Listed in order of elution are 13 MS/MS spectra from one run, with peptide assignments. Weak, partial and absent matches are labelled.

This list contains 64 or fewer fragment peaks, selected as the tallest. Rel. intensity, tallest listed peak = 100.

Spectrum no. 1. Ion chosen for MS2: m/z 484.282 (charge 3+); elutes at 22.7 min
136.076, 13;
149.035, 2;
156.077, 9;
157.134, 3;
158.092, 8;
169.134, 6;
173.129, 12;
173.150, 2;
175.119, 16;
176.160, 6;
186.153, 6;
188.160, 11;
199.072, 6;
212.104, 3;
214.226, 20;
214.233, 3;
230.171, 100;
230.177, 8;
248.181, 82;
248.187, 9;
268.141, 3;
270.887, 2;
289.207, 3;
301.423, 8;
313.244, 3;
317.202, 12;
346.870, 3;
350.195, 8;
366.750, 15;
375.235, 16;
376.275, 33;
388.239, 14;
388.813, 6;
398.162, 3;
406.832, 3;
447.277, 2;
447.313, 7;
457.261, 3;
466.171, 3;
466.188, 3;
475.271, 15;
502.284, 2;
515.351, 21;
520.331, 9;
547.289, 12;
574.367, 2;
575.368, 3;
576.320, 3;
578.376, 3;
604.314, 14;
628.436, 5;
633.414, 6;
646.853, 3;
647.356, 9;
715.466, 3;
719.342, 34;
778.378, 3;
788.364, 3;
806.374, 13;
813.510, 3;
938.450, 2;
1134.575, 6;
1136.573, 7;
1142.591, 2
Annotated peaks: y1 = 376.275, y4 2+ = 366.750, b1 = 317.202, b2 = 388.239, b3 = 475.271, b4 = 604.314, b5 = 719.342, b6 = 806.374, y2-NH3 = 515.351, y3-NH3 = 628.436, y4-NH3 = 715.466, b3-H2O = 457.261, b6-H2O = 788.364, a1 = 289.207, a3 = 447.277, a4 = 576.320, a6 = 778.378, intact tag = 230.171
Matches: {"[+229.1629]-SASEDSIRK[+229.1629]": "95%"}
Taxon: Mus musculus; Residues whose order the peaks leave open: I7-R8

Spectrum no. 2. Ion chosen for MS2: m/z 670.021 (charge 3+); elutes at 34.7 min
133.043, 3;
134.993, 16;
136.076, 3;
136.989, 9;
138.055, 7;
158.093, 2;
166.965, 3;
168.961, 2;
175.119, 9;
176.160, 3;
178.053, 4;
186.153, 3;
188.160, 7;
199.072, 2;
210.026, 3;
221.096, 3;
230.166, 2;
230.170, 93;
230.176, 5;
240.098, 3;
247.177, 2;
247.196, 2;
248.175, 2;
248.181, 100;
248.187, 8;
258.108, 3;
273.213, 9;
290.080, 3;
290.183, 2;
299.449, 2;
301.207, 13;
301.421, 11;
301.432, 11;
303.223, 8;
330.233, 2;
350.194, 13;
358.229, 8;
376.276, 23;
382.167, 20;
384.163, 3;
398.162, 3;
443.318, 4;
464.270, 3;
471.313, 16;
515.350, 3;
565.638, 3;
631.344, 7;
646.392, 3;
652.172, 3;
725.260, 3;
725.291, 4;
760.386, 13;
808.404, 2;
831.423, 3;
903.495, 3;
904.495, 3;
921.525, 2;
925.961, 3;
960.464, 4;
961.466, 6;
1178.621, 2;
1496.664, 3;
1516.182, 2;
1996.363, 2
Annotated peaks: y1 = 376.276, b1 = 301.207, b2 = 358.229, b3 = 471.313, b4 = 631.344, b5 = 760.386, b6 = 831.423, b7 = 960.464, y2-NH3 = 515.350, y3-NH3 = 646.392, y5-NH3 = 903.495, a1 = 273.213, a2 = 330.233, a3 = 443.318, Imm-C(cam) = 133.043, intact tag = 230.170
Matches: {"[+229.1629]-AGLC[+57.0215]EAEQEQMRK[+229.1629]": "95%"}
Residues whose order the peaks leave open: Q8-R12

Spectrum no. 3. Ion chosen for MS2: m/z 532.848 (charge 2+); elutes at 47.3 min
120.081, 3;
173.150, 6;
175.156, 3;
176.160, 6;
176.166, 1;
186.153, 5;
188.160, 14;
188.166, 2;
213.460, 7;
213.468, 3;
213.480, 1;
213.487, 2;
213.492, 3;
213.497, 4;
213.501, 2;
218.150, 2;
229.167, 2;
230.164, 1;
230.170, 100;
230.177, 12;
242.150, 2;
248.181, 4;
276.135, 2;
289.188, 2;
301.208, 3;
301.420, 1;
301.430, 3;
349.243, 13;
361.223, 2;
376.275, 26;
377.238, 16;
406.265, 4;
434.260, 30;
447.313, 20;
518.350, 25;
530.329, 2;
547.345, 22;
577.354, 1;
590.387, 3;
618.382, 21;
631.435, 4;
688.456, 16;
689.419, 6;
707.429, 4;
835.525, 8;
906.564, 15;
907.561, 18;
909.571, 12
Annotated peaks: -
Matches: no confident match

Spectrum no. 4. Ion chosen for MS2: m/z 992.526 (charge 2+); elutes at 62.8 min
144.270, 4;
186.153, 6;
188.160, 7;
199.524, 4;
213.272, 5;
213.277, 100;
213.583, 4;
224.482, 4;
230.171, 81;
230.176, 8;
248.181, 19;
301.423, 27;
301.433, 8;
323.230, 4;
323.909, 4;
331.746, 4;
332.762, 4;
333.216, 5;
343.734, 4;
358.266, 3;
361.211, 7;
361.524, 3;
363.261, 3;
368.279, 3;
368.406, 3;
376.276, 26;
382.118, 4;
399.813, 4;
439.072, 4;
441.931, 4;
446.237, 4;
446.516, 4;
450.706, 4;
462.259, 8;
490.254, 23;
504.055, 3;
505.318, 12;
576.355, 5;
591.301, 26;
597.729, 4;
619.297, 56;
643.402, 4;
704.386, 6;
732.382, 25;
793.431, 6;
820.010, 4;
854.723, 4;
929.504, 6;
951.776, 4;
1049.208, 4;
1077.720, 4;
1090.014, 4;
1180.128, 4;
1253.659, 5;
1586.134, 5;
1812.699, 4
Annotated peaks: y1 = 376.276, y2 = 505.318, y3 = 576.355, b1 = 361.211, b2 = 490.254, b3 = 619.297, b4 = 732.382, y1-H2O = 358.266, a1 = 333.216, a2 = 462.259, a3 = 591.301, a4 = 704.386, intact tag = 230.171
Matches: {"[+229.1629]-MEELPVYTSEAEK[+229.1629]": "99%"}
Taxon: Mus musculus; Residues whose order the peaks leave open: P5-E10

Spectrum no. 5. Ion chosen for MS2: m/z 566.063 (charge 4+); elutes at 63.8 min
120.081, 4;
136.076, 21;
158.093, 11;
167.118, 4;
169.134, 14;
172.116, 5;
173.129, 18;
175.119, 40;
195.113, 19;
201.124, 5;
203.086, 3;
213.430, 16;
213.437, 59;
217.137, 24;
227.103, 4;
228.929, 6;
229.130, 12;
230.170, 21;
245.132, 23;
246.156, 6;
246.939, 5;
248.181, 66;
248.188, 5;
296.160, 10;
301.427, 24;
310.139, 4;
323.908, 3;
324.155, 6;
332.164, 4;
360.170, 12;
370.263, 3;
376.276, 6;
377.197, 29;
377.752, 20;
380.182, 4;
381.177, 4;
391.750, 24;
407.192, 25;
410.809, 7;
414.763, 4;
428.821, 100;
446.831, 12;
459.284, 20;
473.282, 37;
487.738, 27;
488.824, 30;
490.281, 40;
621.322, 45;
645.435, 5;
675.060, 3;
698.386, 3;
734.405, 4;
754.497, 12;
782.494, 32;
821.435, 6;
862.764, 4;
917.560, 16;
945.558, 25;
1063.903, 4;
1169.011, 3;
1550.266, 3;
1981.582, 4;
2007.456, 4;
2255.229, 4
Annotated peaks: -
Matches: no reliable match

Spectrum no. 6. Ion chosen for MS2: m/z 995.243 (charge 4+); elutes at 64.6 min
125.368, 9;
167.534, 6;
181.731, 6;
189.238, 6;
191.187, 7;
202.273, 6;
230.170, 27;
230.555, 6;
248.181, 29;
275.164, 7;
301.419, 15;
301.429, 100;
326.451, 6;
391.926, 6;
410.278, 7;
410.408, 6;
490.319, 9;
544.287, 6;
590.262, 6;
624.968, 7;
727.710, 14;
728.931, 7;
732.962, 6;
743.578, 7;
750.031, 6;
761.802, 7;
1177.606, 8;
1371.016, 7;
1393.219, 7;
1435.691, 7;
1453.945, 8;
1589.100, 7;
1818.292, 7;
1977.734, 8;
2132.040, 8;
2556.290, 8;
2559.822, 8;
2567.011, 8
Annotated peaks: -
Matches: unidentified

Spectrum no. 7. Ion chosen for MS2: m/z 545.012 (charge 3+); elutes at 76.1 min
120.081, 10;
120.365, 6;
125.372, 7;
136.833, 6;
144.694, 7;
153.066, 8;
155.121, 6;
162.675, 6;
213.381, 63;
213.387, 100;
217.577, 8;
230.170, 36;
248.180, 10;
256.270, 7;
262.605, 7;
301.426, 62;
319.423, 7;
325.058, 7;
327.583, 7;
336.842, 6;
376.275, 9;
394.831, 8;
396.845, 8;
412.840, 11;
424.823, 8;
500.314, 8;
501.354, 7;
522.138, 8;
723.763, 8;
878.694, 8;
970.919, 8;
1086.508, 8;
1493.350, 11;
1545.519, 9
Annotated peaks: -
Matches: no confident match

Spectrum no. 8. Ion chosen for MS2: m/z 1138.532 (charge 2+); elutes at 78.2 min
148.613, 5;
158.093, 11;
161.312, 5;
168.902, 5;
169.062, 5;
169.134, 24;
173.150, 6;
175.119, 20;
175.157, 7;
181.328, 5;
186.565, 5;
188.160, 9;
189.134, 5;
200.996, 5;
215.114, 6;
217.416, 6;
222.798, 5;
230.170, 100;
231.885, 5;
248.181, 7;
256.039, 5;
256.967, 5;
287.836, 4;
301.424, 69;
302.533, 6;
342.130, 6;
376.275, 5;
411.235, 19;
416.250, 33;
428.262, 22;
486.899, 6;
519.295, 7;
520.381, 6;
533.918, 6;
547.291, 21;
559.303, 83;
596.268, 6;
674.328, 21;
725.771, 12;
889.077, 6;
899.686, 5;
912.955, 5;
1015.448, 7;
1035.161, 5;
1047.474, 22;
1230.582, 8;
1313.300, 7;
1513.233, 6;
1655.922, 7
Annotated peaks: y1 = 175.119, y4 = 428.262, y5 = 559.303, y6 = 674.328, y9 = 1015.448, b1 = 416.250, b2 = 547.291, b7 = 1047.474, y1-NH3 = 158.093, y2-NH3 = 215.114, y4-NH3 = 411.235, a2 = 519.295, internal PED = 342.130, intact tag = 230.170
Matches: {"[+229.1629]-WMQGAEDLTPEDDMPVGR": "90%"}
Taxon: Mus musculus; Residues whose order the peaks leave open: Q3-D7, L8-T9, P10-D12, P15-G17

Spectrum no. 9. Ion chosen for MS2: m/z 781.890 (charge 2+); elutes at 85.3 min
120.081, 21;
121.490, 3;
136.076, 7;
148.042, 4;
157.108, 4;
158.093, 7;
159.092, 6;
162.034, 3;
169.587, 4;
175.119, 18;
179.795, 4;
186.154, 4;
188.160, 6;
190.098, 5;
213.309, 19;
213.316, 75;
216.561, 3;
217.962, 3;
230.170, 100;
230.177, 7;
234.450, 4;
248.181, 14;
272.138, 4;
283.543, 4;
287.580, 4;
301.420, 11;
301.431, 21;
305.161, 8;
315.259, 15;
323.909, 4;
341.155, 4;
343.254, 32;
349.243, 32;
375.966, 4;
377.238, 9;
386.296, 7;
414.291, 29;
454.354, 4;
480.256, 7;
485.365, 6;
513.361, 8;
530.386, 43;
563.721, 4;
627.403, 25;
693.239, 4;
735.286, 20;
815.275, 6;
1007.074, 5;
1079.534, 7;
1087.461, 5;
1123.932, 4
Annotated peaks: -
Matches: unknown

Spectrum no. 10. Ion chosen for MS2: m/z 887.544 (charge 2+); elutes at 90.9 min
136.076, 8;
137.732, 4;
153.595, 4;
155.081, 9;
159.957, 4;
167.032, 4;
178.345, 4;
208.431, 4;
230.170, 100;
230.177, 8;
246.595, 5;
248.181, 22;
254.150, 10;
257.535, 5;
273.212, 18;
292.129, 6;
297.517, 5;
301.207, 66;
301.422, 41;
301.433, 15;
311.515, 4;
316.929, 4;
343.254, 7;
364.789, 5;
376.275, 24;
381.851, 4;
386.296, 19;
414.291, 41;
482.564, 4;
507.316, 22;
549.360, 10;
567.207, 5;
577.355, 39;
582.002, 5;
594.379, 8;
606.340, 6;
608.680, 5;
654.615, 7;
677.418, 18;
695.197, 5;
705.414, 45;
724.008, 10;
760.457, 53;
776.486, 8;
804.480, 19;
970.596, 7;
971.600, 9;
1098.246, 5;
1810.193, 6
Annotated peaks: y1 = 376.275, y2 = 507.316, y5 = 760.457, y7 = 970.596, b1 = 301.207, b2 = 414.291, b3 = 577.355, b4 = 705.414, b5 = 804.480, a1 = 273.212, a2 = 386.296, a3 = 549.360, a4 = 677.418, a5 = 776.486, internal PG = 155.081, internal PGV = 254.150, internal YQ = 292.129, Imm-Y = 136.076, intact tag = 230.170
Matches: {"[+229.1629]-AIYQVPLPGVMK[+229.1629]": "95%"}
Taxon: Mus musculus; Residues whose order the peaks leave open: P6-L7, P8-V10

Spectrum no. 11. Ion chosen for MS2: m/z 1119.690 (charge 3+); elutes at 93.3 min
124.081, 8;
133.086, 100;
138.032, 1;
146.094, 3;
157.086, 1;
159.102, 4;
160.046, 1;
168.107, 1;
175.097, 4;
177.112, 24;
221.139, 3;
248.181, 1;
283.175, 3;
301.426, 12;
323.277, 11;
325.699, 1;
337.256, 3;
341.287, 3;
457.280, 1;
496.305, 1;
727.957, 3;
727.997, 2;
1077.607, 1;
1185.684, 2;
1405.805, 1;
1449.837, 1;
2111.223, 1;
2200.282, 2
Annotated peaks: -
Matches: no peptide assigned

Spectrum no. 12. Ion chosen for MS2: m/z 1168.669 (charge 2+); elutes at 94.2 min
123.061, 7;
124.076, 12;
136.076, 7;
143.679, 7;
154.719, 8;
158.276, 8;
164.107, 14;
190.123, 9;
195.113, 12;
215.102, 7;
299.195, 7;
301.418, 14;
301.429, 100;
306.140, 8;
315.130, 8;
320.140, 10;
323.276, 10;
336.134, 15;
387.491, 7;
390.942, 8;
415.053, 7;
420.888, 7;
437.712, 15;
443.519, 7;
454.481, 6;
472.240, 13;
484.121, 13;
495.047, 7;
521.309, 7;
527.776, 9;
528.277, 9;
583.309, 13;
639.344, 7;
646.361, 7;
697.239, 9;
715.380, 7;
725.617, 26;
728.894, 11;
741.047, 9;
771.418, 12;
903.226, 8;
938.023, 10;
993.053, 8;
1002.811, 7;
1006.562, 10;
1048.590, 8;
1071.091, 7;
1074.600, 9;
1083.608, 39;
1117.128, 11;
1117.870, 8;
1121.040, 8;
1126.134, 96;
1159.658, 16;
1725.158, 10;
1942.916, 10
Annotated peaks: -
Matches: unknown

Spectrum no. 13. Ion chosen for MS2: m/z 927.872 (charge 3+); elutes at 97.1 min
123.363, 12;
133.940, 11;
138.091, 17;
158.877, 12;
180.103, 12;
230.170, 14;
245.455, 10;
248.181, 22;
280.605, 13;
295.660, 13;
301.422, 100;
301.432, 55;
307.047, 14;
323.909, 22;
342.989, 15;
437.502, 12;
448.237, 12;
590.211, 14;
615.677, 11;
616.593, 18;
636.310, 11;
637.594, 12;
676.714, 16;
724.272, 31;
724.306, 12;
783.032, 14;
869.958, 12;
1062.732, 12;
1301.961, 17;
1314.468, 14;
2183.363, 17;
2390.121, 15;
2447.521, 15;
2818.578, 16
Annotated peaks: -
Matches: not identified

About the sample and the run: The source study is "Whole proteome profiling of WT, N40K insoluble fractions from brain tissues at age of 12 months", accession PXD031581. Sample: Mus musculus. Hippocampus extracted with RIPA; insoluble pellet in 8 M urea/2% SDS, in-gel digestion, TMT labeling, basic pH RP-HPLC into 80 fractions, 2.5 h C18 nanoLC gradient, Q Exactive HF data-dependent MS/MS. Recorded for this sample: run type: fraction series; material: hippocampus; time: 12 months of age; extract: RIPA-insoluble fraction (8 M urea, 2% SDS); tmt mix: wild type and N40K transgenic; fraction: 34. For digestion, trypsin was used. Acquisition: HCD on Q Exactive HF.